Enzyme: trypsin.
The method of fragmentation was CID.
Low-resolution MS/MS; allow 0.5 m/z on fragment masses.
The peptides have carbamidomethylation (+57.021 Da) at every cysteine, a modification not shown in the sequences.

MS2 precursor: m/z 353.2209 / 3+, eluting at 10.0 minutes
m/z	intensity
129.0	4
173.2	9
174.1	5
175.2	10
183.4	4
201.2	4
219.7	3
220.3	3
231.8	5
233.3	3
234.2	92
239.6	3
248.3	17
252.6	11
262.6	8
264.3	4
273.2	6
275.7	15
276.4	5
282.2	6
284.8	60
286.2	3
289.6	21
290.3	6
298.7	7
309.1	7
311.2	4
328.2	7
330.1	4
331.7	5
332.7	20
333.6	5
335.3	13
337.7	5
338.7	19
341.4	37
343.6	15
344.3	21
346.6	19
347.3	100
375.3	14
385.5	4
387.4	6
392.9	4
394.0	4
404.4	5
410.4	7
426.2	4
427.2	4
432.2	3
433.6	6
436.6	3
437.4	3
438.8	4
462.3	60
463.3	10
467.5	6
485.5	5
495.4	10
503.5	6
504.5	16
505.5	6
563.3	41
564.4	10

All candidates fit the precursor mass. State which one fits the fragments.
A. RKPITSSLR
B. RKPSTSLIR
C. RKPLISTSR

A, that is, RKPITSSLR. Matched b and y ion counts: 13 for A, 6 for B and 9 for C.

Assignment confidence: 0.99
Assignments: 175.2 [y(1)+] | 375.3 [y(3)+] | 462.3 [y(4)+] | 563.3 [y(5)+] | 282.2 [y(5)++] | 338.7 [y(6)++] | 495.4 [b(4)+] | 248.3 [b(4)++] | 347.3 [precursor-H2O+++] | 463.3 [y(4)+ iso1] | 564.4 [y(5)+ iso1]